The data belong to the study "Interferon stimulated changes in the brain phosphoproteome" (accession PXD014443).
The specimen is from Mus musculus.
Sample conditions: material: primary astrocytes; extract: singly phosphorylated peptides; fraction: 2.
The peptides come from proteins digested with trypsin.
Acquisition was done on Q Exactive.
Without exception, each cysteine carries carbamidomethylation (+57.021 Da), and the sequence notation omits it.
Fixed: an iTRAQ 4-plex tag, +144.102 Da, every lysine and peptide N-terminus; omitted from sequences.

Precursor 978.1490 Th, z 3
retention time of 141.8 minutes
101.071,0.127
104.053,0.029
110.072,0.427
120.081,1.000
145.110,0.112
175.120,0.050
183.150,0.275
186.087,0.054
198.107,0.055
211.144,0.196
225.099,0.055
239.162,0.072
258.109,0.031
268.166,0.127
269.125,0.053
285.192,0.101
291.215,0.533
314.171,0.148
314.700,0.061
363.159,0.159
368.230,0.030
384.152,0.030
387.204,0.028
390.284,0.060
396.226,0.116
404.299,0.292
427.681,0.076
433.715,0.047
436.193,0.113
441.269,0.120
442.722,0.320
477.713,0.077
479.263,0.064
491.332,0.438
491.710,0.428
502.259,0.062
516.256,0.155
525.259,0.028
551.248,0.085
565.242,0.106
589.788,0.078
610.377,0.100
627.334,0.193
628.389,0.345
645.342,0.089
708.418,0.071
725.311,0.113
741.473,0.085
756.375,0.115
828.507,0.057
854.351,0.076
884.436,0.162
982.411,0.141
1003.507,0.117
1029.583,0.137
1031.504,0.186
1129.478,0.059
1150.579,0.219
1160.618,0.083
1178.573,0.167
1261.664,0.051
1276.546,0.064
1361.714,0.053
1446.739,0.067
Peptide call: RAS(+79.97)ADEQFFPLGQTMSNSLHSIK [firm]
Chemical formula: C119[13C]6H199N34[15N]2O41PS; Error: +2.0 ppm; Cleavages seen: 15 of 22; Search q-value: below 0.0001
Interpreted peaks: 101.07 (imm. Q), 104.05 (imm. M), 110.07 (imm. H), 120.08 (imm. F), 145.11 (intact tag), 183.15 (internal PL-CO), 186.09 (internal GQ), 211.14 (internal PL), 225.10 (internal HS), 258.11 (internal EQ), 268.17 (internal PLG), 291.22 (y1), 314.17 (b5-H3PO4²⁺), 314.70 (y4²⁺), 363.16 (b5²⁺), 396.23 (internal PLGQ), 404.30 (y2), 427.68 (b6²⁺), 441.27 (b3-H3PO4), 442.72 (b7-H3PO4²⁺), 491.33 (y3), 491.71 (b7²⁺), 516.26 (b8-H3PO4²⁺), 565.24 (b8²⁺), 589.79 (b9-H3PO4²⁺), 610.38 (y4-H2O), 627.33 (b5-H3PO4), 628.39 (y4), 725.31 (b5), 741.47 (y5), 756.38 (b6-H3PO4), 828.51 (y6), 854.35 (b6), 884.44 (b7-H3PO4), 982.41 (b7), 1029.58 (y8), 1031.50 (b8-H3PO4), 1129.48 (b8), 1160.62 (y9), 1178.57 (b9-H3PO4), 1261.66 (y10), 1276.55 (b9), 1446.74 (y12)